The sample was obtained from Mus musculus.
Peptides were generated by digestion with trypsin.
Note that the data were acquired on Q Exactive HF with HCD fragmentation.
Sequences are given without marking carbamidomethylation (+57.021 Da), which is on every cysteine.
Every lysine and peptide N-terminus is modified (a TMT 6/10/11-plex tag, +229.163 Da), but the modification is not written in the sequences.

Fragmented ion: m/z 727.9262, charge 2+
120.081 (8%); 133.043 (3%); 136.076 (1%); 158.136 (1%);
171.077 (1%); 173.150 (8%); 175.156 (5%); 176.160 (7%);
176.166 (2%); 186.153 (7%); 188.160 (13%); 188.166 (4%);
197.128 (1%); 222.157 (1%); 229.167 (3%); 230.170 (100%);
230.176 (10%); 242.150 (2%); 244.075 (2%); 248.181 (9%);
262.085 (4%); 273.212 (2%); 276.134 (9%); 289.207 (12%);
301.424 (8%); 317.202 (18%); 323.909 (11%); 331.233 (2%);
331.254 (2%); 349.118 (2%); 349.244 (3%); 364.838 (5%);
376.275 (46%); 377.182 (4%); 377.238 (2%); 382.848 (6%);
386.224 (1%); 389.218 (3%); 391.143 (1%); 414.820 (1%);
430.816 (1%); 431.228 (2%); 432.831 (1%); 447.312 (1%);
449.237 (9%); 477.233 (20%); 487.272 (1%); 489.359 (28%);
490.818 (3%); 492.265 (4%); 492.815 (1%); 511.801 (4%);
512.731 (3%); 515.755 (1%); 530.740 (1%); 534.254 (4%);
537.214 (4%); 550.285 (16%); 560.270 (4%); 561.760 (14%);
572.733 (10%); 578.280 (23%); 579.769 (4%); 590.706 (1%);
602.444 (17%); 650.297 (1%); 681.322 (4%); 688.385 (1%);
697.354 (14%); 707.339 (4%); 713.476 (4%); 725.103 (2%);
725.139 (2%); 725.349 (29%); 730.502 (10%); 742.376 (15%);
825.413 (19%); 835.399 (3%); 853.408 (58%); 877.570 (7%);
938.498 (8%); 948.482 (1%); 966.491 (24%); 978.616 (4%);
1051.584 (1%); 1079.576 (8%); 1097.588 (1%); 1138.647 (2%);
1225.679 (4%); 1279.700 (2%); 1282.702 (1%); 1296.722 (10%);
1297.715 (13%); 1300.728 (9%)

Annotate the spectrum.
- y1 +K, 376.275
- y2 +L, 489.359
- y3 +L, 602.444
- y4 +Q, 730.502
- y5 +F, 877.570
- y6 +T, 978.616
- y7 +C, 1138.647
- b1 +S, 317.202
- b2 +C, 477.233
- b3 +T, 578.280
- b4 +F, 725.349
- b5 +Q, 853.408
- b6 +L, 966.491
- b7 +L, 1079.576
- y4-NH3, 713.476
- b3-H2O, 560.270
- b4-H2O, 707.339
- b5-H2O, 835.399
- b6-H2O, 948.482
- a1, 289.207
- a2, 449.237
- a3, 550.285
- a4, 697.354
- a5, 825.413
- a6, 938.498
- a7, 1051.584
- internal QL, 242.150
- internal CT-H2O, 244.075
- internal CT, 262.085
- internal FQ, 276.134
- internal TFQ, 377.182
- internal FQL, 389.218
- internal CTFQ, 537.214
- imm(F), 120.081
- imm(C(cam)), 133.043
- intact tag, 230.170

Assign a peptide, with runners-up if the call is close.
SCTFQLLK
Match probability: 0.99

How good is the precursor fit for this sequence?
Against the calculated m/z of 727.9257, the error is +0.7 ppm.

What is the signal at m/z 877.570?
At m/z 877.570: y5, corresponding to the last 5 residues (FQLLK), charge 1+.

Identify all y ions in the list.
y1, y2, y3, y4, y5, y6 and y7.